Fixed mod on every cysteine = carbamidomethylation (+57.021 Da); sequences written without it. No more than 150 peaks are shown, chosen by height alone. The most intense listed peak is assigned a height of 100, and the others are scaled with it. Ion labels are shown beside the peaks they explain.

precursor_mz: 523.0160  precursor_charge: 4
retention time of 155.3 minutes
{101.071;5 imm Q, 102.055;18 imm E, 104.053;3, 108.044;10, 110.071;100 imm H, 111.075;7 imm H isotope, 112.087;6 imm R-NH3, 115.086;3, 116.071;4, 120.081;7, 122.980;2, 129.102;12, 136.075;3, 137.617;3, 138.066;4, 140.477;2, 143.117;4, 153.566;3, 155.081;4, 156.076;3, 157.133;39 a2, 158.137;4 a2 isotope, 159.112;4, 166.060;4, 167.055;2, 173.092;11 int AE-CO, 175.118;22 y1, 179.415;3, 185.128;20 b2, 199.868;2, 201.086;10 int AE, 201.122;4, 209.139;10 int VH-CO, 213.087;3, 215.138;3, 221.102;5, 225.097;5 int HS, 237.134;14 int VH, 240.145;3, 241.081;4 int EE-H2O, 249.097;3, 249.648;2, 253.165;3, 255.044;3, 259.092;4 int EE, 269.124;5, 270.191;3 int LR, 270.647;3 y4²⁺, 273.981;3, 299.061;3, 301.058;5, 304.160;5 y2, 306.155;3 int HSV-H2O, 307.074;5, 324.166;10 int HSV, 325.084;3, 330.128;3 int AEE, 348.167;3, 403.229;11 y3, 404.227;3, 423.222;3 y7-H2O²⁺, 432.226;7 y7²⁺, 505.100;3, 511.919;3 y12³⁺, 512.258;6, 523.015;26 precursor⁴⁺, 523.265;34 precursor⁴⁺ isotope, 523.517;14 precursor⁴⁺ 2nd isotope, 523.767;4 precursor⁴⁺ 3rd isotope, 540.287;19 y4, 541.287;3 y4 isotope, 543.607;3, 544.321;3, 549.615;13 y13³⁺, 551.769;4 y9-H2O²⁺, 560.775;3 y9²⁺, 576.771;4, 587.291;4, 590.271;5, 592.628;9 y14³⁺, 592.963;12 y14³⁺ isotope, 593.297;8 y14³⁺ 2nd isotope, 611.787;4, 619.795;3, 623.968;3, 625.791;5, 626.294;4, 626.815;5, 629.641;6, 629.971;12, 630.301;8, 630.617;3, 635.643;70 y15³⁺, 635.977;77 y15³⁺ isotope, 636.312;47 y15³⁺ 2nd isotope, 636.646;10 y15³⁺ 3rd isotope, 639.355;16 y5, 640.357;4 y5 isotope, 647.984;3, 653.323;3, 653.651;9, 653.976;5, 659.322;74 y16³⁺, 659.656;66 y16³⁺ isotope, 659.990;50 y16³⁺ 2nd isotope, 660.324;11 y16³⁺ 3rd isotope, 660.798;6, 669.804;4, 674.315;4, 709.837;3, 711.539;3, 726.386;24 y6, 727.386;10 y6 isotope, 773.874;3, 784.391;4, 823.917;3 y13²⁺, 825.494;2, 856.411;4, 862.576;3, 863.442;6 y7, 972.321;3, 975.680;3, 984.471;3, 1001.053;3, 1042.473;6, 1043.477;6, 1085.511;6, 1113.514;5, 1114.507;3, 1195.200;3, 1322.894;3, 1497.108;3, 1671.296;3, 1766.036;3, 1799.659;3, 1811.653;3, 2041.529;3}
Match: LAEELRQEQEHSVHVER - confident, 99%
Formula: C87H141N29O31
Calculated monoisotopic mass: 2088.0348 Da
Intensity explained: 74%
Backbone bonds with an ion: 13 of 16
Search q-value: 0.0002
Protein's organism: Brugia malayi

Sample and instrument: The sample was obtained from Brugia malayi. Sample conditions: material: whole worms; time: adult male; treatment: PNGase F deglycosylation in 18O water; extract: total tryptic peptides (no enrichment). Protein digestion was performed with trypsin. Acquisition instrument: Q Exactive.